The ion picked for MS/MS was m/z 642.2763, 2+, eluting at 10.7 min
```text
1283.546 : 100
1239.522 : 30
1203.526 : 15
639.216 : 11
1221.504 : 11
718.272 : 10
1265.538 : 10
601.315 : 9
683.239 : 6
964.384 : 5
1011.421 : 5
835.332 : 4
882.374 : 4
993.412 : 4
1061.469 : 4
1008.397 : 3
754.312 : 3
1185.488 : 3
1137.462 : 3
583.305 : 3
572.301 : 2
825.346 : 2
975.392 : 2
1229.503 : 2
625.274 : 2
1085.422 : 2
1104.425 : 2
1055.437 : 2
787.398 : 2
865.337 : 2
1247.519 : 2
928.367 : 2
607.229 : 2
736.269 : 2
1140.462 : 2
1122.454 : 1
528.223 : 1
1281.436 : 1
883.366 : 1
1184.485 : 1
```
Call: VEETAEPVEEK plus an aluminium ion in place of three protons (+23.958 Da), site not determined 0.40
Interpreted peaks:
```text
1283.546 : 100 [parent]
1239.522 : 30 [none]
1203.526 : 15 [none]
639.216 : 11 [none]
1221.504 : 11 [none]
718.272 : 10 [none]
1265.538 : 10 [none]
601.315 : 9 [y5]
683.239 : 6 [b6]
964.384 : 5 [none]
1011.421 : 5 [none]
835.332 : 4 [none]
882.374 : 4 [none]
993.412 : 4 [none]
1061.469 : 4 [none]
1008.397 : 3 [b9]
754.312 : 3 [y6]
1185.488 : 3 [none]
1137.462 : 3 [none]
583.305 : 3 [y5-H2O]
572.301 : 2 [none]
825.346 : 2 [y7]
975.392 : 2 [none]
1229.503 : 2 [none]
625.274 : 2 [none]
1085.422 : 2 [none]
1104.425 : 2 [none]
1055.437 : 2 [y9]
787.398 : 2 [none]
865.337 : 2 [none]
1247.519 : 2 [none]
928.367 : 2 [none]
607.229 : 2 [none]
736.269 : 2 [none]
1140.462 : 2 [none]
1122.454 : 1 [none]
528.223 : 1 [y9++]
1281.436 : 1 [none]
883.366 : 1 [none]
1184.485 : 1 [y10]
```

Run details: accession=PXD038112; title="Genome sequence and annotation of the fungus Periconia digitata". Species sampled: Periconia digitata. Sample details: strain: Y3 (CNCM I-4278); material: mycelium. The proteins were cleaved with trypsin. Instrument | timsTOF Pro.